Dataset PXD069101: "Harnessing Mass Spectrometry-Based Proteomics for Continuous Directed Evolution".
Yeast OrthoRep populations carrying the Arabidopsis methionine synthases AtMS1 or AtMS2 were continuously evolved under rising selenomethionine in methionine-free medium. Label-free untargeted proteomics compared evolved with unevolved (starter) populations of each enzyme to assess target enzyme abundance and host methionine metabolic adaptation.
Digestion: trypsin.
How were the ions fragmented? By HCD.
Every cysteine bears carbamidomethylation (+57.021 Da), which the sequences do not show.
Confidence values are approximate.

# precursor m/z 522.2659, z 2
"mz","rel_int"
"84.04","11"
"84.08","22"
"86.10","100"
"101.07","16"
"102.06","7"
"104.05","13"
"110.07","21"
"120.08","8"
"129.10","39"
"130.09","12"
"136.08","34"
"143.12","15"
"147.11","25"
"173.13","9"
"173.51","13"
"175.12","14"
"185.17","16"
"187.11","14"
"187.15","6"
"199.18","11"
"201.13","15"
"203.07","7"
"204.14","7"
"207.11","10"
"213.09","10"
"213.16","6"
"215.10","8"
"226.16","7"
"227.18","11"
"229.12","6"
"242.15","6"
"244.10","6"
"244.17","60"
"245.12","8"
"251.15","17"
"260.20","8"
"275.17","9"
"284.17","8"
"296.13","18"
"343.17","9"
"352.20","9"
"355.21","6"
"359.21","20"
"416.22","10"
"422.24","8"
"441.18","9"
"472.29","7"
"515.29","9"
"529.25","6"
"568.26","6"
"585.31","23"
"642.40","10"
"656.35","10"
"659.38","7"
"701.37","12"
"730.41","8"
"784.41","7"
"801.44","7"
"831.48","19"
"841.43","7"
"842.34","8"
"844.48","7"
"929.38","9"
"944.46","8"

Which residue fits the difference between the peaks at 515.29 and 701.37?
With a residue mass of 186.08, tryptophan (W) matches the gap of 186.08.

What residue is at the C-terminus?
Residue: lysine (K).

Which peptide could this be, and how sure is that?
VDQWVGDPK (confident, 99%)

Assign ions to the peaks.
  84.04 Q-NH3 immonium
  84.08 K-NH3 immonium
  101.07 Q immonium
  129.10 y1-H2O
  130.09 y1-NH3
  147.11 y1
  187.11 a2
  215.10 b2
  226.16 y2-H2O
  244.17 y2
  343.17 b3
  416.22 y4
  515.29 y5
  529.25 b4
  701.37 y6
  944.46 y8